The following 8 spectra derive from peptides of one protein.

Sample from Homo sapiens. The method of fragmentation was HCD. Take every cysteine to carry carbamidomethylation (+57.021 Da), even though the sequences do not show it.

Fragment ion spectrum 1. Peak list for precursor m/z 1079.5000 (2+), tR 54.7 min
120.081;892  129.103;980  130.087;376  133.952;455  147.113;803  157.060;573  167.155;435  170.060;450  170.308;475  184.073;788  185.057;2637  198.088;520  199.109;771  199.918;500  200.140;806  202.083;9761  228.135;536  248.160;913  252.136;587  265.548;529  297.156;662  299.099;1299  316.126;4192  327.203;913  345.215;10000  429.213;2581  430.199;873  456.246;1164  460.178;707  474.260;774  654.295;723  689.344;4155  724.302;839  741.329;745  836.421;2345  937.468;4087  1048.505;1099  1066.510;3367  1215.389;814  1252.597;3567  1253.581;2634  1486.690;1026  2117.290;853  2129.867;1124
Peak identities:
y1 147.113
y2 248.160
y3 345.215
y4 474.260
y7 689.344
y8 836.421
y9 937.468
y10 1066.510
y11 1252.597
y13 1486.690
b2 202.083
b3 316.126
b4 429.213
y1-H2O 129.103
y1-NH3 130.087
y3-H2O 327.203
y4-H2O 456.246
y10-H2O 1048.505
b2-H2O 184.073
b2-NH3 185.057
b3-NH3 299.099
b6-H2O 654.295
b7-H2O 741.329
internal-PT 199.109
internal-NI-CO 200.140
internal-NI 228.135
imm. F 120.081
Putative peptide: NSNIDQSFWETFGSAEPTK
Chance of being right: 0.90
Not ruled out: none close

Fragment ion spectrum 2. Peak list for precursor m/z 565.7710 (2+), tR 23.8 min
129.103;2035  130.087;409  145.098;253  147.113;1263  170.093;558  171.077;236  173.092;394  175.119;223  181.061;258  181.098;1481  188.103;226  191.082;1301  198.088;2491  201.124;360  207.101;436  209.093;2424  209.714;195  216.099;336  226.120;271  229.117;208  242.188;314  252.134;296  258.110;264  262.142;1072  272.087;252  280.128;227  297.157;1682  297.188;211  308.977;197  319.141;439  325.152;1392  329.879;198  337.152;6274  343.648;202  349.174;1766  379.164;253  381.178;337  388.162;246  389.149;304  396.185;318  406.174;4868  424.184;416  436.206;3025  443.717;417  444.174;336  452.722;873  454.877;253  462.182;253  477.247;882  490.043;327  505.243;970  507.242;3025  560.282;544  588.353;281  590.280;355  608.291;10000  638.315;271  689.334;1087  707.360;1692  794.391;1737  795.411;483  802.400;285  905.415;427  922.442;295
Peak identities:
y1 147.113
y2 262.142
y3 349.174
y4 436.206
y5 507.242
y6 608.291
y7 707.360
y8 794.391
b2 209.093
b3 337.152
b4 424.184
y1-H2O 129.103
y1-NH3 130.087
y6-H2O 590.280
y9-H2O++ 452.722
b2-H2O 191.082
b3-H2O 319.141
b4-H2O 406.174
b5-H2O 505.243
a2 181.098
internal-TA-CO 145.098
internal-TA 173.092
internal-QS-CO 188.103
internal-QS-H2O 198.088
internal-VT 201.124
internal-QS 216.099
internal-PQ 226.120
Putative peptide: (-17.03)-QPQSVTASSDK
Chance of being right: 0.99
Not ruled out: none close

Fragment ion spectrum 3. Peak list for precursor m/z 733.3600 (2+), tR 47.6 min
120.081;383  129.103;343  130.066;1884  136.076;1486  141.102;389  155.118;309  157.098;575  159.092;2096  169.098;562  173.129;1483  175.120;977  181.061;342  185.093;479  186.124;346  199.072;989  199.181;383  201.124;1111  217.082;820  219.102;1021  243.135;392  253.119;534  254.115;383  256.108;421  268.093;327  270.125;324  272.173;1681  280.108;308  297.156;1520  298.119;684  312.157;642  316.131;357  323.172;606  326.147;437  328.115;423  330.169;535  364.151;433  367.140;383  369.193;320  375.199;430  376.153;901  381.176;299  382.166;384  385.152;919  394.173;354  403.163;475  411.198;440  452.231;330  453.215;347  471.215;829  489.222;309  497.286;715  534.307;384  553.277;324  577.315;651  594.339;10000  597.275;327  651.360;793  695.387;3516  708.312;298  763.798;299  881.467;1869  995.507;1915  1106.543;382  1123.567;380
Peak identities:
y1 175.120
y2 272.173
y4 497.286
y5 594.339
y6 695.387
y7 881.467
y8 995.507
y9 1123.567
y5-NH3 577.315
y9-NH3 1106.543
b3-H2O 254.115
b5-H2O 453.215
internal-PA-CO 141.102
internal-SP-CO 157.098
internal-PA 169.098
internal-SP 185.093
internal-PAQ 297.156
internal-PPQ 323.172
internal-PAQN 411.198
imm. W 159.092
Putative peptide: SSPAQNWTPPQPR
Chance of being right: 0.90
Not ruled out: none close

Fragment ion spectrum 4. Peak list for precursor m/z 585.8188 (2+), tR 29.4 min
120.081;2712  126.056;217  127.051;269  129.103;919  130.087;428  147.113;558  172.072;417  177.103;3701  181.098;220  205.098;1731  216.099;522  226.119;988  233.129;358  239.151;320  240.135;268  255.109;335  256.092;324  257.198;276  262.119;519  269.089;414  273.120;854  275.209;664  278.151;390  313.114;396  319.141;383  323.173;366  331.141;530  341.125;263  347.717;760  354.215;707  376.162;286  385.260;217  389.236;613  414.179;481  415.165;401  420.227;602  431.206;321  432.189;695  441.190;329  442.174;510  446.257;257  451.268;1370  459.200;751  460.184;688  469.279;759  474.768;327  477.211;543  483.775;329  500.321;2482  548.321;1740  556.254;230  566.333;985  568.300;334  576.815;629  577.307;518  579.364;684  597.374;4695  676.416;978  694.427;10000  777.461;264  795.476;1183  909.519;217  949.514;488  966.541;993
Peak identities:
y1 147.113
y2 275.209
y4 500.321
y5 597.374
y6 694.427
y6++ 347.717
y7 795.476
y8 909.519
y9 966.541
y9++ 483.775
b2 205.098
b3 262.119
b4 376.162
b5 477.211
y1-H2O 129.103
y1-NH3 130.087
y2-H2O 257.198
y3-H2O 385.260
y7-H2O 777.461
y7-H2O++ 389.236
y8-H2O++ 446.257
y9-NH3 949.514
y9-H2O++ 474.768
b5-H2O 459.200
b5-NH3 460.184
b6-H2O 556.254
a2 177.103
prec-H2O++ 576.815
prec-NH3++ 577.307
internal-GN 172.072
internal-NT 216.099
internal-PQ 226.119
internal-GNT-H2O 255.109
internal-GNT 273.120
internal-FGN 319.141
internal-PPQ 323.173
internal-PQK 354.215
internal-PPPQ 420.227
internal-PPQK 451.268
internal-PPPQK 548.321
imm. F 120.081
Putative peptide: GFGNTPPPQKK
Chance of being right: 0.99
Not ruled out: none close

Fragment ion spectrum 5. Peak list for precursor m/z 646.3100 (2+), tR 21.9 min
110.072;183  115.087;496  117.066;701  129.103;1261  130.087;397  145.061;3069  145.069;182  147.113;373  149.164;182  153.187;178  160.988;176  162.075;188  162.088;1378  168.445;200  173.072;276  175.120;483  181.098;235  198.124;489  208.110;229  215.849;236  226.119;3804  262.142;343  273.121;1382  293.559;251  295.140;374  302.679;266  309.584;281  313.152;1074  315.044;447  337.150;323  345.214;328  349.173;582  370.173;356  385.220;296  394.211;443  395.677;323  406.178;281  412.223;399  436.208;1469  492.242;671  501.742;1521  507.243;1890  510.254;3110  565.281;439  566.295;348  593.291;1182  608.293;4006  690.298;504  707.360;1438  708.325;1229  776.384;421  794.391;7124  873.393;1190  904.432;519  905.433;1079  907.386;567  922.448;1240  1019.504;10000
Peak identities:
y1 147.113
y2 262.142
y3 349.173
y4 436.208
y5 507.243
y6 608.293
y7 707.360
y8 794.391
y9 922.448
y10 1019.504
y10++ 510.254
b2 145.061
b3 273.121
b4 370.173
y1-H2O 129.103
y1-NH3 130.087
y8-H2O 776.384
y9-H2O 904.432
y9-NH3 905.433
y10-NH3++ 501.742
y11-H2O++ 565.281
a2 117.066
internal-QP-CO 198.124
internal-QP 226.119
internal-PQS-H2O 295.140
internal-PQS 313.152
internal-PQSV 412.223
Putative peptide: SGQPQSVTASSDK
Chance of being right: 0.99
Not ruled out: none close

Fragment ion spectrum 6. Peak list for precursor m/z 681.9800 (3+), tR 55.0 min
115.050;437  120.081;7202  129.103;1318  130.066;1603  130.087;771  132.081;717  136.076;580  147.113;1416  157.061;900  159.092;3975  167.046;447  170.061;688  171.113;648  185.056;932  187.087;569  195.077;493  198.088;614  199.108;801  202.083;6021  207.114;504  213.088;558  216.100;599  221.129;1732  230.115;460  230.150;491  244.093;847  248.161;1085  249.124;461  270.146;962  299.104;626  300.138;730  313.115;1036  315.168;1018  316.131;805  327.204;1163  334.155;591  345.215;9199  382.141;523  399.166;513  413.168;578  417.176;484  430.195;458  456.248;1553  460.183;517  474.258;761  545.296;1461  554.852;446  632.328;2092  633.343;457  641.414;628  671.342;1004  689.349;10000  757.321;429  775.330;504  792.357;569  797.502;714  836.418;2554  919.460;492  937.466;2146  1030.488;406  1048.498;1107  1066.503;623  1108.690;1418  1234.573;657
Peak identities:
y1 147.113
y2 248.161
y3 345.215
y4 474.258
y5 545.296
y6 632.328
y7 689.349
y8 836.418
y9 937.466
y10 1066.503
b2 202.083
b3 315.168
b4 430.195
b7 792.357
y1-H2O 129.103
y1-NH3 130.087
y2-H2O 230.150
y3-H2O 327.204
y4-H2O 456.248
y7-H2O 671.342
y9-H2O 919.460
y10-H2O 1048.498
y11-H2O 1234.573
b2-NH3 185.056
b4-NH3 413.168
b7-NH3 775.330
internal-PT-CO 171.113
internal-QS-H2O 198.088
internal-PT 199.108
internal-QS 216.100
internal-TF-CO 221.129
internal-DQ 244.093
internal-TF 249.124
internal-WE 316.131
internal-FW 334.155
internal-WET-H2O 399.166
internal-WET 417.176
imm. F 120.081
imm. W 159.092
Putative peptide: SNIDQSFWETFGSAEPTK
Chance of being right: 0.99
Not ruled out: none close

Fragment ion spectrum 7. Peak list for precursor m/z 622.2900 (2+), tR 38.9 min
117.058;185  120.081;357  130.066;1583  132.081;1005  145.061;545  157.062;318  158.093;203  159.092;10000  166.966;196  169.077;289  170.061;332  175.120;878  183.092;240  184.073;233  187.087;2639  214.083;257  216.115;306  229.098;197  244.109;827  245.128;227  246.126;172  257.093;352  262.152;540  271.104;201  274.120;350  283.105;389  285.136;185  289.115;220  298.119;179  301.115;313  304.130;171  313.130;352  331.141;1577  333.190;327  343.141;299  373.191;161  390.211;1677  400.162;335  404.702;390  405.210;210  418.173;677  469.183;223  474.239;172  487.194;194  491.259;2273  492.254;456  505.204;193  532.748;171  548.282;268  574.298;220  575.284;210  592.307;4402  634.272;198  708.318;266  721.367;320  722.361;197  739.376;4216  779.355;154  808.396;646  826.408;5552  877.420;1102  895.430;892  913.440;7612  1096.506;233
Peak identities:
y1 175.120
y2 262.152
y3 333.190
y4 390.211
y5 491.259
y6 592.307
y7 739.376
y8 826.408
y9 913.440
b2 145.061
b3 331.141
b4 418.173
b5 505.204
y1-NH3 158.093
y2-NH3 245.128
y6-H2O 574.298
y6-NH3 575.284
y7-H2O 721.367
y8-H2O 808.396
y8-H2O++ 404.702
y9-H2O 895.430
b3-H2O 313.130
b4-H2O 400.162
b5-H2O 487.194
internal-GW-CO 216.115
internal-GW 244.109
internal-WS-CO 246.126
internal-WS 274.120
imm. F 120.081
imm. W 159.092
Putative peptide: SGWSSFTTGASR
Chance of being right: 0.99
Not ruled out: none close

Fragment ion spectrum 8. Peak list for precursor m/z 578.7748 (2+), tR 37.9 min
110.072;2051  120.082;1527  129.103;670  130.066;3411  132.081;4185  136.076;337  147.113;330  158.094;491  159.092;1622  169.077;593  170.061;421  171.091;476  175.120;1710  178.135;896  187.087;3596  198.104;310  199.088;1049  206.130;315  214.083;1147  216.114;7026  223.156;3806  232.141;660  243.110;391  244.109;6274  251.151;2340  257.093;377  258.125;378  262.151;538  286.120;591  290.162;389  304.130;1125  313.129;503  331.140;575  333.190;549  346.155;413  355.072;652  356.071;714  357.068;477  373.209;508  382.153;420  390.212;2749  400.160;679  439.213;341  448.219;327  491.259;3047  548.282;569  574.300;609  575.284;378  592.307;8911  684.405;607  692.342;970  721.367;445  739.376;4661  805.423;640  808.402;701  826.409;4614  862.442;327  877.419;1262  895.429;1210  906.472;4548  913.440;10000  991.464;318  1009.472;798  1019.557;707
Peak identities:
y1 175.120
y2 262.151
y3 333.190
y4 390.212
y5 491.259
y6 592.307
y7 739.376
y8 826.409
y9 913.440
b2 244.109
b3 331.140
y1-NH3 158.094
y6-H2O 574.300
y6-NH3 575.284
y7-H2O 721.367
y8-H2O 808.402
y9-H2O 895.429
y9-H2O++ 448.219
b3-H2O 313.129
b4-H2O 400.160
a2 216.114
imm. F 120.082
imm. W 159.092
Putative peptide: GWSSFTTGASR
Chance of being right: 0.99
Not ruled out: none close

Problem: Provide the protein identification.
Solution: ADP-ribosylation factor GTPase-activating protein 1 (ARFGAP1, Q8N6T3).

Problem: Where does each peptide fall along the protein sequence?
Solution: SSPAQNWTPPQPR (128-140), SGQPQSVTASSDK (150-162), QPQSVTASSDK (152-162), GFGNTPPPQKK (185-195), SGWSSFTTGASR (209-220), GWSSFTTGASR (210-220), NSNIDQSFWETFGSAEPTK (321-339), SNIDQSFWETFGSAEPTK (322-339).

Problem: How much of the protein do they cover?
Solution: The peptides cover 68 of the 406 residues, i.e. 17%.